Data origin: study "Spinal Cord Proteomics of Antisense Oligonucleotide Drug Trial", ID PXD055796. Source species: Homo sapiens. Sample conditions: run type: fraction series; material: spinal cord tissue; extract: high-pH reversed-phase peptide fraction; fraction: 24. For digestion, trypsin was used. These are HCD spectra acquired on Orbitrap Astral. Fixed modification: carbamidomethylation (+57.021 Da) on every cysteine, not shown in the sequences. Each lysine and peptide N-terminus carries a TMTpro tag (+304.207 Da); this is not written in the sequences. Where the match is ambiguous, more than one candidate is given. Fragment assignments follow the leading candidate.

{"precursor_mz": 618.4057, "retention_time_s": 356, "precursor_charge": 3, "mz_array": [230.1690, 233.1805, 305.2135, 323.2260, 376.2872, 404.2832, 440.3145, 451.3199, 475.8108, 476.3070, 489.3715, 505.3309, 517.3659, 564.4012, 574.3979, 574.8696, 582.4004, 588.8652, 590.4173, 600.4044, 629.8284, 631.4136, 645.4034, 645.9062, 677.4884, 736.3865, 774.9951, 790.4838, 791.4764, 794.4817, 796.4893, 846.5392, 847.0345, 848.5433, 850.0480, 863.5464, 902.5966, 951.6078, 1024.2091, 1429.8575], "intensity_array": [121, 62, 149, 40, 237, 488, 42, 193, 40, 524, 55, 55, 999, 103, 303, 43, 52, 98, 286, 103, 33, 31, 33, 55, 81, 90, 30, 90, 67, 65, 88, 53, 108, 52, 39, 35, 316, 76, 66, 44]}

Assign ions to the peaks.
451.32 (y1 +K); 564.40 (y2 +L); 677.49 (y3 +L); 902.60 (y5 +PQ); 951.61 (b3 +KVD); 476.31 (b3^2); 588.87 (b5^2 +PQ); 645.40 (b6^2 +L); 305.21 (cleaved tag)

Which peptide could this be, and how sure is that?
#1 KVDPQLLK | 95%

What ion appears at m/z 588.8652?
The ion at m/z 588.8652 is b5^2, corresponding to the first 5 residues (KVDPQ), charge 2+.

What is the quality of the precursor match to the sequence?
The computed m/z is 618.4062; the error is therefore -0.8 ppm.

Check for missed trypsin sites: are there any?
No cut occurred after K1, so the count is 1.

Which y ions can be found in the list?
y1, y2, y3 and y5.